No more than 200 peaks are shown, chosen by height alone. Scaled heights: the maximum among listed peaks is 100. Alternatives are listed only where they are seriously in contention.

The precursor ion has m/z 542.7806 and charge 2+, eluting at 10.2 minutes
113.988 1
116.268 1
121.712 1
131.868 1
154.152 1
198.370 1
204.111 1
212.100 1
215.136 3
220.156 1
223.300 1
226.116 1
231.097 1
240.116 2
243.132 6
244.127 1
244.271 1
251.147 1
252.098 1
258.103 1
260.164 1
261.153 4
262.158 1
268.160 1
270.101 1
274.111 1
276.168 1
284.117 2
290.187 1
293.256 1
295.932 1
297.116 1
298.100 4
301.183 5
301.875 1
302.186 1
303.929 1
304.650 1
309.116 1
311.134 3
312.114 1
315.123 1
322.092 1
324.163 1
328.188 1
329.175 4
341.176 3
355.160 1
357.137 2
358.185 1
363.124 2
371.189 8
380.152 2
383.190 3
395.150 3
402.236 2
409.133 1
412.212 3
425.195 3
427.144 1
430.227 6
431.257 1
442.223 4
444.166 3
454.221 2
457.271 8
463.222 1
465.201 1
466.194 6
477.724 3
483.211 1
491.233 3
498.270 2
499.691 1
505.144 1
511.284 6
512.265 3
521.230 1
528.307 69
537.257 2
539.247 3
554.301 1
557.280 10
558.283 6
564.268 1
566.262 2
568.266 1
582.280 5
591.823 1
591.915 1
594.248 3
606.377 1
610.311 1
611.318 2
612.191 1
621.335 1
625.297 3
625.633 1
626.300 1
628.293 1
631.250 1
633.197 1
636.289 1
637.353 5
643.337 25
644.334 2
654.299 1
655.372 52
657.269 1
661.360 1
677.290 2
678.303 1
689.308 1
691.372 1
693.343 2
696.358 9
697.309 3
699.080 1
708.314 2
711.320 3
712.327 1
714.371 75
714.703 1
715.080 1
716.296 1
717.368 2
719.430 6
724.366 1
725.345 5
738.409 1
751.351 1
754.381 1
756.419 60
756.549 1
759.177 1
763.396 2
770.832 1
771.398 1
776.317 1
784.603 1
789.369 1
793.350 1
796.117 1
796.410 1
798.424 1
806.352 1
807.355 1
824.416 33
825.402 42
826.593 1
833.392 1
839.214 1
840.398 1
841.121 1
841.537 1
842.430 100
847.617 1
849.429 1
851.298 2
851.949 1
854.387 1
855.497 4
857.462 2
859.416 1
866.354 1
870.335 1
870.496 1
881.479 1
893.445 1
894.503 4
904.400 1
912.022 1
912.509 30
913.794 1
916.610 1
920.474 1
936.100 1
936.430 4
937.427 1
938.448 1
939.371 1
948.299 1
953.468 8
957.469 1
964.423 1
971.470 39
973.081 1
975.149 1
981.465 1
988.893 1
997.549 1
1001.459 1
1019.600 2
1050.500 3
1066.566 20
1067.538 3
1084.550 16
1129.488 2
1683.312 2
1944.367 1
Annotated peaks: 215.14 (a2), 243.13 (b2), 244.13 (y2-NH3), 261.15 (y2), 262.16 (y2 13C), 355.16 (internal ADPA), 371.19 (b3), 383.19 (internal DPAV), 425.20 (b4-NH3), 431.26 (y4), 442.22 (b4), 444.17 (internal EQAD), 477.72 (y9-NH3++), 511.28 (y5-NH3), 528.31 (y5), 539.25 (b5-H2O), 636.29 (b6-H2O), 643.34 (y6), 654.30 (b6), 696.36 (y7-H2O), 708.31 (b7-NH3), 714.37 (y7), 725.35 (b7), 824.42 (b8), 825.40 (y8-NH3), 842.43 (y8), 938.45 (b9), 953.47 (y9-H2O), 971.47 (y9), 1084.55 (precursor)
Proposed sequence: LEQADPAVNK
Chance of being right: 0.99
Formula: C46H77N13O17; Precursor error: -8.7 ppm; Intensity explained: 54%; Cleavages seen: 9 of 9; Source protein: DUF1690-domain-containing protein (PDIGIT_LOCUS12693, A0A9W4UMP8); Location: 138-147; Organism: Periconia digitata; Order taken from the database: none
Probable co-eluting peptide: ATGVTPTPAAAK (2+), giving 430.23 (b5), 457.27 (y5), 655.37 (y7), 756.42 (y8), 796.41 (b9), 912.51 (y10)

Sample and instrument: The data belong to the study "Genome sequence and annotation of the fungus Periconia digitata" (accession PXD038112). This one is from Periconia digitata. Sample conditions: strain: Y3 (CNCM I-4278); material: mycelium. The digest was prepared with trypsin. The instrument in this experiment was timsTOF Pro.